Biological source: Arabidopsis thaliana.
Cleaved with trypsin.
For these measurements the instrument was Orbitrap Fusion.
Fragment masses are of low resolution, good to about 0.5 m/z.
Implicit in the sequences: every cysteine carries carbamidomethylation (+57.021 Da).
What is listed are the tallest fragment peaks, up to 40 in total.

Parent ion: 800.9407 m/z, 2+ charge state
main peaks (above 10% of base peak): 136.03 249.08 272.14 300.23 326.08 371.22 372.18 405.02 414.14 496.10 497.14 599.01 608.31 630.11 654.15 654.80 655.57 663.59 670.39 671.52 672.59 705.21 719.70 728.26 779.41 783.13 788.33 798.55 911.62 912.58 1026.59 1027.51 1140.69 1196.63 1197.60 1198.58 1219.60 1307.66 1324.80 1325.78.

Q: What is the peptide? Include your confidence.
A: YLQGLDIKPSDVPR - high

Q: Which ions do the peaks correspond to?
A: y2 272.14, y3 371.22, y6 670.39, y7 798.55, y8 911.62, y9 1026.59, y11 1196.63, y11²⁺ 599.01, y12 1324.80, y13²⁺ 719.70, y12-NH3 1307.66, a2 249.08, y6 iso1 671.52, y8 iso1 912.58, y9 iso1 1027.51, y11 iso1 1197.60

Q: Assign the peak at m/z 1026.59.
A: The peak at m/z 1026.59 is the ion y9, which here means the last 9 residues (DIKPSDVPR), charge 1+.

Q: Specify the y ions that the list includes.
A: y2, y3, y6, y7, y8, y9, y11, y12 and y13.

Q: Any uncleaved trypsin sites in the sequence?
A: There are none.